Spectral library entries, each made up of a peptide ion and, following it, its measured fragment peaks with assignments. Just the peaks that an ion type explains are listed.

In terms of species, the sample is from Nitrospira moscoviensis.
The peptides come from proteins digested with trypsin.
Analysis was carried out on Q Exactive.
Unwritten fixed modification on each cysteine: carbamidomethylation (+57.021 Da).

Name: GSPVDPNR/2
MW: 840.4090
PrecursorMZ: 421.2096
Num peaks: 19
60.045 4 immonium S
70.066 100 immonium P
72.081 5 immonium V
112.087 2 immonium R-NH3
117.065 12 a2
145.060 10 b2
169.133 52 internal PV-CO
175.118 11 y1
197.127 16 internal PV
224.102 4 b3-H2O
312.154 13 internal PVD
349.183 27 y6(2+)
368.204 3 y3-H2O
369.187 4 y3-NH3
386.213 80 y3
484.211 1 y4-NH3
501.239 26 y4
600.307 13 y5
697.362 5 y6
Est. probability: 0.99

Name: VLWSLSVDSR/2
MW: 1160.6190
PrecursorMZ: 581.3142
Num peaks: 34
86.097 58 immonium L/I
158.092 3 y1-NH3
159.091 100 immonium W
173.128 2 internal SL-CO
175.118 10 y1
185.164 77 a2
187.107 2 internal SV
201.123 3 internal SL
213.159 24 b2
244.139 2 y2-H2O
245.123 4 y2-NH3
246.122 4 internal WS-CO
256.106 7 internal WS-H2O
262.150 87 y2
272.174 4 internal LW-CO
274.118 9 internal WS
300.167 4 internal LW
302.134 2 internal SVD
360.150 3 y3-NH3
377.175 10 y3
387.199 2 internal LWS
399.236 3 b3
466.725 2 y8-NH3(2+)
468.256 2 b4-H2O
476.244 7 y4
486.270 3 b4
563.275 33 y5
676.359 26 y6
745.383 4 y7-H2O
746.371 2 y7-NH3
763.390 55 y7
931.456 5 y8-H2O
932.440 4 y8-NH3
949.469 44 y8
Est. probability: 0.99

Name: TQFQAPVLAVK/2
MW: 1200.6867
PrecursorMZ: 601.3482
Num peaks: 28
84.044 12 immonium Q-NH3
84.081 12 immonium K-NH3
86.097 30 immonium L/I
101.071 12 immonium Q
120.080 33 immonium F
129.102 20 y1-H2O
130.086 15 y1-NH3
147.112 30 y1
169.096 5 internal AP
169.133 8 internal PV-CO
197.128 11 internal PV
202.119 9 a2
212.102 12 b2-H2O
230.112 100 b2
246.180 10 y2
268.164 5 internal APV
276.134 19 internal QF
310.210 15 internal PVL
317.217 16 y3
347.170 11 internal FQA
377.181 7 b3
381.247 25 internal APVL
430.300 16 y4
480.315 6 internal PVLAV
626.420 34 y6
697.460 22 y7
808.483 11 y8-NH3
972.583 23 y9
Est. probability: 0.99

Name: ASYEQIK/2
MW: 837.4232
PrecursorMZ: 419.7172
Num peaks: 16
60.045 8 immonium S
84.045 6 immonium E-H2O
84.081 15 immonium K-NH3
86.097 20 immonium L/I
101.071 19 immonium Q
129.102 11 y1-H2O
130.086 7 y1-NH3
131.081 26 a2
136.075 100 immonium Y
147.113 14 y1
159.076 20 b2
260.195 9 y2
371.228 8 y3-NH3
499.286 10 y4-H2O
517.296 10 y4
680.353 8 y5
Est. probability: 0.98

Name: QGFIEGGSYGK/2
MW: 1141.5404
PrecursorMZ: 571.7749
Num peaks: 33
84.045 17 immonium E-H2O
84.081 17 immonium K-NH3
86.097 100 immonium L/I
101.071 17 a1
120.080 52 immonium F
129.102 31 y1-H2O
130.086 11 y1-NH3
136.075 26 immonium Y
147.112 17 y1
158.092 6 a2
168.076 29 b2-H2O
169.061 9 b2-NH3
186.087 16 b2
186.122 14 y2-H2O
187.107 3 y2-NH3
204.133 47 y2
215.139 3 internal IE-CO
243.133 6 internal IE
315.143 12 b3-H2O
316.126 18 b3-NH3
331.123 3 internal EGGS
333.154 25 b3
367.196 18 y3
428.230 5 b4-H2O
454.228 7 y4
511.248 7 y5
557.271 4 b5-H2O
562.770 17 precursor-H2O(2+)
568.270 46 y6
679.302 17 y7-H2O
697.312 41 y7
810.393 14 y8
957.458 6 y9
Est. probability: 0.99